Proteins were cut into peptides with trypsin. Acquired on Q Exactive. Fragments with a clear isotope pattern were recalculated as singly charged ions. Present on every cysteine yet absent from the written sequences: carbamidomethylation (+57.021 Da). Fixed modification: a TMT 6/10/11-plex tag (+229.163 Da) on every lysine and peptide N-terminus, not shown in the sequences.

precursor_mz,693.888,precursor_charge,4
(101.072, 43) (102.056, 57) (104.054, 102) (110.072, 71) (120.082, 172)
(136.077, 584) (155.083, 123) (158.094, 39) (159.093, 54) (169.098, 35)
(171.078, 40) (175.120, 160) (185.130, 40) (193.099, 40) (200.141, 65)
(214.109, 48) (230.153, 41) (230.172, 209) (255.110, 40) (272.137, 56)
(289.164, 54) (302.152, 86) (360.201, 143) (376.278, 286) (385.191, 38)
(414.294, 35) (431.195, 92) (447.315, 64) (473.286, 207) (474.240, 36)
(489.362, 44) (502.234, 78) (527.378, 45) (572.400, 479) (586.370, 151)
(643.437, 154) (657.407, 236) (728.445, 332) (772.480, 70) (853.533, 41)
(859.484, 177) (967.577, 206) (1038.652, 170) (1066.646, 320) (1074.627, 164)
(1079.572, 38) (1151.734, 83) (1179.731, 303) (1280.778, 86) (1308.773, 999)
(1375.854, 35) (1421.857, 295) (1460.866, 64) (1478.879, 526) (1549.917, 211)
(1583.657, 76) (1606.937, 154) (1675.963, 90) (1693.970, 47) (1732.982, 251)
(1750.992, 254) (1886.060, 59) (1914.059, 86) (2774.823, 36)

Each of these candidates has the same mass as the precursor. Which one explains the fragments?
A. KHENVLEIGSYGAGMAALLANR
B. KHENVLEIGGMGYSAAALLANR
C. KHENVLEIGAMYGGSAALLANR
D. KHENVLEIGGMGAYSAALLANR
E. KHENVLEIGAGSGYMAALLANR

Answer E: KHENVLEIGAGSGYMAALLANR. b and y ions matched to peaks: 16 for A, 14 for B, 15 for C, 14 for D and 21 for E.

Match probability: 99%
Peak identities: b7 at 1308.77 | imm Y at 136.08 | b9 at 1478.88 | y7 at 728.45 | b5 at 1066.65 | b6 at 1179.73 | b8 at 1421.86 | b13 at 1750.99 | b13-H2O at 1732.98 | y6 at 657.41 | b10 at 1549.92 | cleaved tag at 230.17 | y4 at 473.29 | b4 at 967.58 | y8 at 859.48 | a5 at 1038.65 | y1 at 175.12 | b11 at 1606.94 | y5 at 586.37 | y3 at 360.20 | imm M at 104.05 | b12-H2O at 1675.96 | b14 at 1914.06 | a7 at 1280.78 | a6 at 1151.73 | imm H at 110.07 | b9-H2O at 1460.87 | a14 at 1886.06 | imm E at 102.06 | y2-NH3 at 272.14 | y2 at 289.16 | b12 at 1693.97 | b3 at 853.53 | int AL at 185.13 | y1-NH3 at 158.09 | y10 at 1079.57